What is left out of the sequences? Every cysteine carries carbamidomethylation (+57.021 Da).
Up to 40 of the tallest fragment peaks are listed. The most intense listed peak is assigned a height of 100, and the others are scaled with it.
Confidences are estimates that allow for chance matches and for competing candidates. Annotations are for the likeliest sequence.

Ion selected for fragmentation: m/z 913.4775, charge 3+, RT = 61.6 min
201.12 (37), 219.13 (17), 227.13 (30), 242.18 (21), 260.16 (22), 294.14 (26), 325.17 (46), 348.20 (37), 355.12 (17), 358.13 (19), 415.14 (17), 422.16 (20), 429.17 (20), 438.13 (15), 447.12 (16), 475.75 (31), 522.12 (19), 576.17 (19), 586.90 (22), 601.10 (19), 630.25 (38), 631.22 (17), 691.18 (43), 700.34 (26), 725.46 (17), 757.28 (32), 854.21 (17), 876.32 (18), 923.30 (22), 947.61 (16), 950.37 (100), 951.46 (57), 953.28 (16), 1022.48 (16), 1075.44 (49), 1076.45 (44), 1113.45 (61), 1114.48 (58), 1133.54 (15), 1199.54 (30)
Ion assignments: b2 201.12, y2-H2O 242.18, y2 260.16, b3 348.20, y3-NH3 358.13, b4-H2O 429.17, b4 447.12, y8++ 475.75, y4 522.12, y5-NH3 576.17, b10++ 586.90, b12++ 700.34, y12-H2O++ 725.46, b13++ 757.28, y8 950.37, y8 M+1 951.46, b9 1075.44, y9 1113.45
Proposed peptide: TVFVLDRDEPVQIIYPEMAFDLK
Confidence: very strong
Could also be: nothing close
Modifications: none | Formula: C127H196N28O37S | Calculated monoisotopic mass: 2737.4037 Da | Explained intensity: 52% | Bonds covered: 11 of 22 | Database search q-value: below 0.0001 | Protein: Plipastatin synthase subunit B (ppsB, P39846) | Position in protein: 1111-1133 | Protein's organism: Bacillus subtilis | Precursor neutral mass: 2737.411 Da

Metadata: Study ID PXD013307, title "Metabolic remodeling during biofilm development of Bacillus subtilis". The origin of the sample is Bacillus subtilis subsp. subtilis NCIB 3610 = ATCC 6051 = DSM 10. Sample details: strain: NCIB 3610; material: pellicle biofilm cells; time: 32 h. Proteins were proteolysed with trypsin. Fragmentation was carried out by HCD. Low-resolution MS/MS; allow 0.5 m/z on fragment masses.